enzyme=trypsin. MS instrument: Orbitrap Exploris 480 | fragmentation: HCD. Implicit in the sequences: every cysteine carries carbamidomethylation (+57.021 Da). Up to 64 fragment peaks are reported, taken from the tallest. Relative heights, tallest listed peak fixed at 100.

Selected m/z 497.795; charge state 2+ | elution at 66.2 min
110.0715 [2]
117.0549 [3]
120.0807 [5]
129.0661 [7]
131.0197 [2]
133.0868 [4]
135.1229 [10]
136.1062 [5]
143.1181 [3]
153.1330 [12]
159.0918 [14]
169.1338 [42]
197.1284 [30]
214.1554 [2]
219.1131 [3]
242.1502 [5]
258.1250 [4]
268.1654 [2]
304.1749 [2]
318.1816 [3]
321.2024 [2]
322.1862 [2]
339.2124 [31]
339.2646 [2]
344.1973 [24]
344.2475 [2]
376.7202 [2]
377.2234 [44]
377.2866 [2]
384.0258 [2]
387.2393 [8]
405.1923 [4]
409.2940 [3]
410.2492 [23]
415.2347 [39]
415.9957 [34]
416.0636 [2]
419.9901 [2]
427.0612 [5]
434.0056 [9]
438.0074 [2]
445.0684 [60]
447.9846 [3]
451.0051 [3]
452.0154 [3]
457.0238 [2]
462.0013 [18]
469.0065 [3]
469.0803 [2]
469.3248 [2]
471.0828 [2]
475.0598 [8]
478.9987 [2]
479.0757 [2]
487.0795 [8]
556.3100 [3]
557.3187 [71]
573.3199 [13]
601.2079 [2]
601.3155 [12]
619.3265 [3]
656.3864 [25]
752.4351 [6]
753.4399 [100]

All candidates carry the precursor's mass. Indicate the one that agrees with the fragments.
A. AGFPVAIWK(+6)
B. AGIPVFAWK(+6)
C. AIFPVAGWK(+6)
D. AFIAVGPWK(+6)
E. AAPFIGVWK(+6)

B, peptide AGIPVFAWK(+6). Per candidate, the matched b and y ions number 4 for A, 8 for B, 3 for C, 4 for D and 4 for E.

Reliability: near certain
Assignments: y1 153.1330, y2 339.2124, y3 410.2492, y4 557.3187, y6 753.4399, y6^2+ 377.2234, b2 129.0661, b3 242.1502, y1-H2O 135.1229, y1-NH3 136.1062, y2-H2O 321.2024, y2-NH3 322.1862, a3 214.1554, internal PV-CO 169.1338, internal PV 197.1284, internal FA 219.1131, internal AW 258.1250, internal GIP 268.1654, internal VFA 318.1816, internal PVF 344.1973, internal FAW 405.1923, internal PVFA 415.2347, internal PVFAW 601.3155, imm F 120.0807, imm W 159.0918